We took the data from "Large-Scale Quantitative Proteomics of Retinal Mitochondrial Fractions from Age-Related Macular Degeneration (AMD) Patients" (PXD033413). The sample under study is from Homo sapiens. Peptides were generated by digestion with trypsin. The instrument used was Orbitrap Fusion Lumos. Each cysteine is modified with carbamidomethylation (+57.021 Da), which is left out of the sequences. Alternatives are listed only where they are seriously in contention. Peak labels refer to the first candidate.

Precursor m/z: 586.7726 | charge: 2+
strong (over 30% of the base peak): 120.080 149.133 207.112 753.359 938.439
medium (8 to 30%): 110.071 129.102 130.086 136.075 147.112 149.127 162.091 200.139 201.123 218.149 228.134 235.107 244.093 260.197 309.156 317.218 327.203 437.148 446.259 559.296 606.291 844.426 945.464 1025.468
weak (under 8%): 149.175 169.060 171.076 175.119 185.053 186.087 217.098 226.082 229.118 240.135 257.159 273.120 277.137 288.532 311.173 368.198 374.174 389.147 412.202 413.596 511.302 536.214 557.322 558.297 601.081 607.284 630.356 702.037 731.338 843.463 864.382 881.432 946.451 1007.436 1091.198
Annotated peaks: 147.11 -> y(1) +K, 218.15 -> y(2) +A, 317.22 -> y(3) +V, 446.26 -> y(4) +E, 606.29 -> y(5) +C, 753.36 -> y(6) +F, 938.44 -> y(8) +GQ, 1025.47 -> y(9) +S, 235.11 -> b(2) +FS, 129.10 -> y(1)-H2O, 130.09 -> y(1)-NH3, 200.14 -> y(2)-H2O, 201.12 -> y(2)-NH3, 864.38 -> y(7)-NH3, 217.10 -> b(2)-H2O, 207.11 -> a(2), 186.09 -> int. GQ, 229.12 -> int. EV, 273.12 -> int. SGQ, 389.15 -> int. CEV, 437.15 -> int. FCE, 536.21 -> int. FCEV, 120.08 -> immonium F
Candidate peptides:
1. FSGQFCEVAK (very high)
Modified residues: only the fixed ones | Calculated mass: 1171.5332 Da | Species: Homo sapiens | Residues whose order the peaks leave open: G3-Q4